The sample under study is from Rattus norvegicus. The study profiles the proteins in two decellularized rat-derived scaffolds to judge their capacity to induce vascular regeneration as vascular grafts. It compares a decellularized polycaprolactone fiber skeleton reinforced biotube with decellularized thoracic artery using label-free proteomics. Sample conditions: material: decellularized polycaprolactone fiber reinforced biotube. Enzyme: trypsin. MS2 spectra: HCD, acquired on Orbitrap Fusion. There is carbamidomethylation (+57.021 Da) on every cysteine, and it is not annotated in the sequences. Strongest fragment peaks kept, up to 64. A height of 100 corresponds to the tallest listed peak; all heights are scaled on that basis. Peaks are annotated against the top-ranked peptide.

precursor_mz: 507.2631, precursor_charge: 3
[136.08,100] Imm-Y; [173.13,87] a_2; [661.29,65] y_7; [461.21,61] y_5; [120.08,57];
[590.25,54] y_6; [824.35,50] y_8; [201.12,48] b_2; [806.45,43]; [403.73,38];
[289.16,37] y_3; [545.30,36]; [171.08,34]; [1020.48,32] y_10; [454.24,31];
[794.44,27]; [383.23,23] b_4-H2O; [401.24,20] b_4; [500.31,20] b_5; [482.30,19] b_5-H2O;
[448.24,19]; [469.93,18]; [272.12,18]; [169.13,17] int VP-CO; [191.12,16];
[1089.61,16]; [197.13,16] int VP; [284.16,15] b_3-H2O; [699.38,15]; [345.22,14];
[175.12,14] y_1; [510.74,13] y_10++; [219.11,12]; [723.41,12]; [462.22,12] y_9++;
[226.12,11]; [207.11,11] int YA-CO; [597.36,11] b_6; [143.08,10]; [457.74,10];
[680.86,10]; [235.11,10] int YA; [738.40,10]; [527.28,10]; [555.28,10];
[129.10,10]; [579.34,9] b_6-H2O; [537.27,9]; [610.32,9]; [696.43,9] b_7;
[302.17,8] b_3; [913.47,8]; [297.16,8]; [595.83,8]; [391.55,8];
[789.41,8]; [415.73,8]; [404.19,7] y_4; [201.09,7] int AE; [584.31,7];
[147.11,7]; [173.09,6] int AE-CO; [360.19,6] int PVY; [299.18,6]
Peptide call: TVTVVPVYAEGDGGR 0.99
Modifications: none; Theoretical neutral mass: 1518.7678 Da; Error: -0.2 ppm; Protein: Collagen type XII alpha 1 chain (Col12a1, A0A0G2KAJ7); Residues: 1911-1925; Protein's organism: Rattus norvegicus; Precursor neutral mass: 1518.767 Da